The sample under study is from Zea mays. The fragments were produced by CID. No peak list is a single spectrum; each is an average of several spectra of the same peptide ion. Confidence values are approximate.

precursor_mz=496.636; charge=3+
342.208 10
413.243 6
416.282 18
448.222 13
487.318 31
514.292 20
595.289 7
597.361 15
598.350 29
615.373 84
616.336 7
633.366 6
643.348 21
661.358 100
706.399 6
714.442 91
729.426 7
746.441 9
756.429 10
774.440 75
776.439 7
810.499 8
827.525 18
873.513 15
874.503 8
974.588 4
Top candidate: KNVATFLVQAGIVK - confident
PTMs: none | Elemental formula: C69H118N18O18 | Calculated mass: 1486.8871 Da | Intensity explained: 90% | Backbone bonds with an ion: 8 of 13
Marked peaks:
342.208 10 b3
413.243 6 b4
416.282 18 y4
448.222 13 none
487.318 31 y5
514.292 20 b5
595.289 7 none
597.361 15 none
598.350 29 y6-NH3
615.373 84 y6
616.336 7 none
633.366 6 a6
643.348 21 b6-H2O
661.358 100 b6
706.399 6 none
714.442 91 y7
729.426 7 none
746.441 9 a7
756.429 10 b7-H2O
774.440 75 b7
776.439 7 none
810.499 8 y8-NH3
827.525 18 y8
873.513 15 b8
874.503 8 b8 isotope
974.588 4 y9